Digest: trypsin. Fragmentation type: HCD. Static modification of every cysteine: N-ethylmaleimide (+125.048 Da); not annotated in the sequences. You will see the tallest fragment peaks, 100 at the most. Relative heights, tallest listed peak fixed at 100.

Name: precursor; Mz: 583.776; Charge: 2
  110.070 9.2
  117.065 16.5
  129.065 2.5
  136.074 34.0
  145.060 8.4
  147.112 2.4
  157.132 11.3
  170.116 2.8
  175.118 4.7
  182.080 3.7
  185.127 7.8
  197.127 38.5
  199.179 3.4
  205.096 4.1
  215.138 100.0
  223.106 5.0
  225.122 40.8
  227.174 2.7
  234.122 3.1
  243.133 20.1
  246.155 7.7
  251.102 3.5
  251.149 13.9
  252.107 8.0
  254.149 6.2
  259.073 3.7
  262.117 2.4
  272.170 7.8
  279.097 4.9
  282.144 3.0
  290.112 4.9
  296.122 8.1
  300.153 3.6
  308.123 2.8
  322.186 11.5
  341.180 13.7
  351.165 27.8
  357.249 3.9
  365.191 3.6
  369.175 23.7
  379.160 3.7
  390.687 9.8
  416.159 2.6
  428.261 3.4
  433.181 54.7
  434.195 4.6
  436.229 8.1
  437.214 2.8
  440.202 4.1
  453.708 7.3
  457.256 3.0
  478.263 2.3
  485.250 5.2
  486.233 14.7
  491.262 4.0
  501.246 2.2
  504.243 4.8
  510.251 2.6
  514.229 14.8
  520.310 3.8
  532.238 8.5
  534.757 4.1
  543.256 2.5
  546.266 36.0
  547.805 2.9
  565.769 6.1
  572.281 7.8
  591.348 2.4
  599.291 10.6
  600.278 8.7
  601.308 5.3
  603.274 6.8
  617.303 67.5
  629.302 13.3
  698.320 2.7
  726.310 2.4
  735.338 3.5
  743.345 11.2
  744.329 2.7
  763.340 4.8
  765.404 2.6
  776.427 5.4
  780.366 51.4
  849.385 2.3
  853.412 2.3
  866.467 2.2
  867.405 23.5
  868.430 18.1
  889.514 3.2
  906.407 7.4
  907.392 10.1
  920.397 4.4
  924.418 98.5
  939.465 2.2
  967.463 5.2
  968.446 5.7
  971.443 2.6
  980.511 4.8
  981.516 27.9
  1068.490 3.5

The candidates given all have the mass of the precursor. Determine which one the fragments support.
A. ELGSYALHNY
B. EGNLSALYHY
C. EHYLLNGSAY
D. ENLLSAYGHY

Answer: A
b and y ion matches: 12 for A, 1 for B, 2 for C and 1 for D.

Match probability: 99%
Annotation:
| m/z | ion |
|---|---|
| 182.080 | y1 |
| 296.122 | y2 |
| 433.181 | y3 |
| 546.266 | y4 |
| 617.303 | y5 |
| 780.366 | y6 |
| 390.687 | y6^2 |
| 867.405 | y7 |
| 434.195 | y7^2 |
| 924.418 | y8 |
| 243.133 | b2 |
| 300.153 | b3 |
| 279.097 | y2-17 |
| 416.159 | y3-17 |
| 600.278 | y5-17 |
| 763.340 | y6-17 |
| 849.385 | y7-18 |
| 906.407 | y8-18 |
| 907.392 | y8-17 |
| 453.708 | y8-18^2 |
| 510.251 | y9-18^2 |
| 225.122 | b2-18 |
| 282.144 | b3-18 |
| 369.175 | b4-18 |
| 532.238 | b5-18 |
| 603.274 | b6-18 |
| 853.412 | b8-18 |
| 967.463 | b9-18 |
| 968.446 | b9-17 |
| 215.138 | a2 |
| 117.065 | GS-28 internal |
| 145.060 | GS internal |
| 157.132 | AL-28 internal |
| 185.127 | AL internal |
| 223.106 | SY-28 internal |
| 251.102 | SY internal |
| 251.149 | LH internal |
| 252.107 | HN internal |
| 290.112 | GSY-18 internal |
| 308.123 | GSY internal |
| 322.186 | ALH internal |
| 365.191 | LHN internal |
| 379.160 | GSYA internal |
| 436.229 | ALHN internal |
| 485.250 | YALH internal |
| 110.070 | immonium H |
| 136.074 | immonium Y |